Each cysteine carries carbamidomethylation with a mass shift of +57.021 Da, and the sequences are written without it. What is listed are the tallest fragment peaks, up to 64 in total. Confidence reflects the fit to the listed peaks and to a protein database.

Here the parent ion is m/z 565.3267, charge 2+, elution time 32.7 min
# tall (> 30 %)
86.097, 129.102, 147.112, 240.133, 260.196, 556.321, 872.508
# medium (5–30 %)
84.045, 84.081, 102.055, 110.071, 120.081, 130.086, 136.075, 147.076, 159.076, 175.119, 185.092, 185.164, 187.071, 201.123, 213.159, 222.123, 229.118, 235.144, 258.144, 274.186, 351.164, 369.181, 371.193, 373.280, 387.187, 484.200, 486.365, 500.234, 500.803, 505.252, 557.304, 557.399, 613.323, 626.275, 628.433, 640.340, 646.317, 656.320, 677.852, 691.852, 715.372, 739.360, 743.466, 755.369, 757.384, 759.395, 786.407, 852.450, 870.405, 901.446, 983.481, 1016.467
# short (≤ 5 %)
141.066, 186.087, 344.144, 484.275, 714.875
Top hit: EKEDAAIILK (confidence 0.99)
Molecular formula: C50H88N12O17; Calculated monoisotopic mass: 1128.6390 Da; Explained intensity: 65%; Bond coverage: 9 of 9; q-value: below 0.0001; Precursor neutral mass: 1128.639 Da
Identified fragments: 84.045 -> Imm-E-H2O | 84.081 -> Imm-K-NH3 | 86.097 -> Imm-L/I | 102.055 -> a1 | 129.102 -> y1-H2O | 130.086 -> y1-NH3 | 147.112 -> y1 | 159.076 -> DA-CO internal | 187.071 -> DA internal | 240.133 -> b2-H2O | 258.144 -> b2 | 260.196 -> y2 | 369.181 -> b3-H2O | 371.193 -> DAAI internal | 373.280 -> y3 | 387.187 -> b3 | 484.200 -> b4-H2O | 486.365 -> y4 | 500.803 -> y9++ | 556.321 -> p-H2O++ | 557.399 -> y5 | 626.275 -> b6-H2O | 628.433 -> y6 | 739.360 -> b7-H2O | 743.466 -> y7 | 852.450 -> b8-H2O | 872.508 -> y8

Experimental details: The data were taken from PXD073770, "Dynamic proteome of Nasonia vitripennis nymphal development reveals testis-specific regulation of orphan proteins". Organism of origin: Nasonia vitripennis. Proteins were subjected to digestion with trypsin. Note that the instrument was Q Exactive HF.